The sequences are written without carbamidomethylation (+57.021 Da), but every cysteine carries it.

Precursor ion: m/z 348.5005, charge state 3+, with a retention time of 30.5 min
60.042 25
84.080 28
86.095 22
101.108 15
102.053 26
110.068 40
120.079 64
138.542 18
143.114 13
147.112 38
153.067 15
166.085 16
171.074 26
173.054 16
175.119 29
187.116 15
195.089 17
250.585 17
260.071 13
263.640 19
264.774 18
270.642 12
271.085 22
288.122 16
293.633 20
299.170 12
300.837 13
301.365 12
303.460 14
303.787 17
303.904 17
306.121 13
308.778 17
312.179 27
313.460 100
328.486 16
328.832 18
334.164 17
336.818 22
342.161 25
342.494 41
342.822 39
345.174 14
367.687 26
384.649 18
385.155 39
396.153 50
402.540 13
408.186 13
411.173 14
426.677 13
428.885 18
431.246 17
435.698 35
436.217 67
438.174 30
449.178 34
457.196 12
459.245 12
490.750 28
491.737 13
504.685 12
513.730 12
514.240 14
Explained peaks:
y_1 175.119
y_2 312.179
y_3 459.245
y_6++ 367.687
y_7++ 436.217
b_1 173.054
b_4 438.174
parent-H2O+++ 342.494
parent-NH3+++ 342.822
immonium F 120.079
Candidate peptides:
1. [+43.0058]-EHGAFFHR [moderate]
Precursor neutral mass: 1042.480 Da

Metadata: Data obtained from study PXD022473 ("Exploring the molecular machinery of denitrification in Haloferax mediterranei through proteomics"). The sample was prepared from Haloferax mediterranei ATCC 33500. Experimental condition: strain: R-4 (ATCC 33500); material: membrane fraction (detergent micelles); genotype: wild type; treatment: anaerobic with 50 mM nitrate (denitrifying); time: 6 days anaerobic incubation; medium: 20% salt water with 0.5% yeast extract; extract: Triton X-100 solubilised membrane proteins; method: reversed-phase peptide LC, positive ESI QTOF, Auto MS/MS. The protease here was trypsin. How were the ions fragmented? By CID.